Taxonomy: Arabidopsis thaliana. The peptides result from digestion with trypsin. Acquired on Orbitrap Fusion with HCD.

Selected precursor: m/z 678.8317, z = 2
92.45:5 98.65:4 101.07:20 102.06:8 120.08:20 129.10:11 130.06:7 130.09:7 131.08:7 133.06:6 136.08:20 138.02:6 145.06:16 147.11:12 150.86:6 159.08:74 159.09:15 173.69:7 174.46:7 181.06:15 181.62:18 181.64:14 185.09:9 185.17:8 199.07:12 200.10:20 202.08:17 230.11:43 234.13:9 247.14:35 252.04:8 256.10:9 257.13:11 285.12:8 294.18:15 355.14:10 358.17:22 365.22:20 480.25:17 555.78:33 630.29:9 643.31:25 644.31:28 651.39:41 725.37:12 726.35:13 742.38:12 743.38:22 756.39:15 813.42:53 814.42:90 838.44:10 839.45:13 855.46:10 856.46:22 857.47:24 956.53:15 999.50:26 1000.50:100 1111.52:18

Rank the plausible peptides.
{"TGAQWGLYDAFK": 0.99}

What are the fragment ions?
ion	m/z
imm Q	101.07
imm F	120.08
y1-H2O	129.10
y1-NH3	130.09
a2	131.08
imm Y	136.08
y1	147.11
b2	159.08
imm W	159.09
b3	230.11
int. GAQ	257.13
y2	294.18
b4	358.17
y3	365.22
y4	480.25
y5	643.31
y6	756.39
y7	813.42
y8	999.50